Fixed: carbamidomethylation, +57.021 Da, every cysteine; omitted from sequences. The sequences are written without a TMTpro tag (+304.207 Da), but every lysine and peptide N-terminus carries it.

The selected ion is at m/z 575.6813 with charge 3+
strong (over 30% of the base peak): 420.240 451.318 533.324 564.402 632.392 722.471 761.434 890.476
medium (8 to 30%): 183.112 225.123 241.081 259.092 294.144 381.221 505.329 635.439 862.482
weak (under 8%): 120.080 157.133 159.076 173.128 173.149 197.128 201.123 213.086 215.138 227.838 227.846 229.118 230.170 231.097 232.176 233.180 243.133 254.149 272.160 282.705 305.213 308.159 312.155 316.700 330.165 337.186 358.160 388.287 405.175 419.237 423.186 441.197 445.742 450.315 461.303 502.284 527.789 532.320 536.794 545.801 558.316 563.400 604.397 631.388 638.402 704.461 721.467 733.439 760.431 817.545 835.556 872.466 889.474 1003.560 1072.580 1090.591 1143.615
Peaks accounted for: 761.43 b4; 890.48 b5; 451.32 y1; 632.39 b3; 533.32 b2; 564.40 y2; 420.24 b1; 722.47 y4; 635.44 y3; 259.09 int. EE; 241.08 int. EE-H2O; 225.12 int. EL-H2O; 505.33 a2; 183.11 int. LS-H2O; 862.48 a5; 305.21 cleaved tag; 604.40 a3; 1072.58 b7-H2O; 733.44 a4; 312.16 int. ELS-H2O; 159.08 int. SA; 1003.56 b6; 282.71 y2++; 229.12 int. VE; 872.47 b5-H2O; 231.10 int. EE-CO; 201.12 int. LS; 835.56 y5; 215.14 int. EL-CO; 1143.62 b8-H2O; 254.15 int. LSA-H2O; 704.46 y4-H2O; 358.16 int. VEE; 1090.59 b7; 173.13 int. LS-CO; 243.13 int. EL; 272.16 int. LSA; 817.55 y5-H2O; 330.17 int. ELS
Suggested sequence: DIVEELSALK, secure, 99%
Mods: only the fixed ones | Formula: C65[13C]14H135N13[15N]4O24 | Protein: Proliferation marker protein Ki-67 (MKI67, P46013) | Residues: 2129-2138 | Observed mass: 1724.022 Da | Residues the ladder does not order: none

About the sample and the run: Taxonomy: Homo sapiens. Sample details: method: TMTpro 18-plex, Orbitrap HCD MS2. Proteolysis: trypsin. Acquired with HCD fragmentation.